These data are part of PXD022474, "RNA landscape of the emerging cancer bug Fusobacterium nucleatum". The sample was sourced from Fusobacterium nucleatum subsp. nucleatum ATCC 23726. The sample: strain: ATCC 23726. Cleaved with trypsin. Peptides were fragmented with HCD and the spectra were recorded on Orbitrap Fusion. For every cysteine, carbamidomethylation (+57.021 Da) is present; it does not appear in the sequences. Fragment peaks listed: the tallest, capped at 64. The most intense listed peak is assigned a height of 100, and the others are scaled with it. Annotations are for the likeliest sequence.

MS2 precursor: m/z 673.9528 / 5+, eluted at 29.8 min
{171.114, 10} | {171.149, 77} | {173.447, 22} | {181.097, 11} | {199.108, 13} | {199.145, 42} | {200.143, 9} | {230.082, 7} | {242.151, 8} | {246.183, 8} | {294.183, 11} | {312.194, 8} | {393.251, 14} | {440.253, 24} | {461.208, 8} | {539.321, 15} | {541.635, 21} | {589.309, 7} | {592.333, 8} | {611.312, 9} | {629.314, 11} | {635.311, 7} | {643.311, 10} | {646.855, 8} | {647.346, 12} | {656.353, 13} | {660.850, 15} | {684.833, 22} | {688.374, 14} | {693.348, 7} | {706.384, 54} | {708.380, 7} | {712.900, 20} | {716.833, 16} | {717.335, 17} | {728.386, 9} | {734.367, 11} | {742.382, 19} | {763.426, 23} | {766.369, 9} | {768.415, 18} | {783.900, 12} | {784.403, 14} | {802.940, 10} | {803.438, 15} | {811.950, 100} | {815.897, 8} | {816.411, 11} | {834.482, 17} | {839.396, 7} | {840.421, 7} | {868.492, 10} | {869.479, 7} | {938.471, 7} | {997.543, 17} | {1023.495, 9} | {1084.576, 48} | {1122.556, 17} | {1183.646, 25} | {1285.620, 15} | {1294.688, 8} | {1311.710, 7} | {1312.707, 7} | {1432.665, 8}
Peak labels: {"171.114": "PT-CO internal", "171.149": "a2", "181.097": "PT-H2O internal", "199.108": "PT internal", "199.145": "b2", "200.143": "AK internal", "242.151": "LQ internal", "246.183": "y2", "294.183": "LPT-H2O internal", "312.194": "LPT internal", "393.251": "y3", "440.253": "PTLQ internal", "461.208": "PTDF internal", "539.321": "PTLQV internal", "541.635": "y14+++", "592.333": "y10++", "611.312": "b11++", "647.346": "y11-H2O++", "656.353": "y11++", "660.850": "b12++", "688.374": "y6-H2O", "706.384": "y6", "712.900": "y12++", "728.386": "b19+++", "742.382": "b13++", "763.426": "y13++", "802.940": "y14-H2O++", "803.438": "y14-NH3++", "811.950": "y14++", "815.897": "b14++", "834.482": "y7", "868.492": "y15++", "997.543": "y8", "1084.576": "y9", "1183.646": "y10", "1294.688": "y11-NH3", "1311.710": "y11", "1312.707": "y11 iso1"}
What it could be:
#1 VVSAKDSNKYEVYM[Oxidation]LPTLQVSYKPTDFVK [almost certain, 99%]
Matched intensity: 72%; Bonds covered: 16 of 28; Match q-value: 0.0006; Protein match: Major outer membrane protein (HMPREF0397_1003, D5RCR8)